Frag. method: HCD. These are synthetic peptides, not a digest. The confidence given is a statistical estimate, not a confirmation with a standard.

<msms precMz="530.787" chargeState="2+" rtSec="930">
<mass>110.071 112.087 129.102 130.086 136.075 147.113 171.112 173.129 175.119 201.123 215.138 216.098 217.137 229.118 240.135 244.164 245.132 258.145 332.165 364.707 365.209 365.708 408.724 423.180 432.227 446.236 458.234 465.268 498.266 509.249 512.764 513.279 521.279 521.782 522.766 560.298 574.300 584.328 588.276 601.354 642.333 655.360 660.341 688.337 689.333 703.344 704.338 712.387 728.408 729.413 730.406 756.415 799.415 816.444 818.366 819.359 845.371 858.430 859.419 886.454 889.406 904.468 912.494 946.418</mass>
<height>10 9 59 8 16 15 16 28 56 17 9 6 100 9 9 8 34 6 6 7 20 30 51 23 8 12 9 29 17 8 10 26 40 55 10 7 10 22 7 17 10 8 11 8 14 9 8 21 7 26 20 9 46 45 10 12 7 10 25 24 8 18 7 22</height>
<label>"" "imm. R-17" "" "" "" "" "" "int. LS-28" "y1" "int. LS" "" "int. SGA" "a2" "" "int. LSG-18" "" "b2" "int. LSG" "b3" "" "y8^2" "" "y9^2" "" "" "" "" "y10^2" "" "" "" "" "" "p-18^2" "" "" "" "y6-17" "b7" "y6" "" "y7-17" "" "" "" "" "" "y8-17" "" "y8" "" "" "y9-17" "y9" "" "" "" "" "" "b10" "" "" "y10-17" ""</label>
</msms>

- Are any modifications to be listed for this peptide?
  Negative.

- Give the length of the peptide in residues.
  Its length is 11 residues.

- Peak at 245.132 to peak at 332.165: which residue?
  The gap equals 87.033 and corresponds to serine (S), which has a residue mass of 87.032.

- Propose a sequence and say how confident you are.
  MLSGAAGAARR
Confidence: 0.99

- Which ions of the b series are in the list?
  b2, b3, b7 and b10.

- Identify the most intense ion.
  The ion observed at m/z 217.137 is a2. It represents the first 2 residues (ML), charge 1+, minus CO.

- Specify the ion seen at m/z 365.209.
  The m/z 365.209 peak is y8^2, meaning the last 8 residues (GAAGAARR), charge 2+.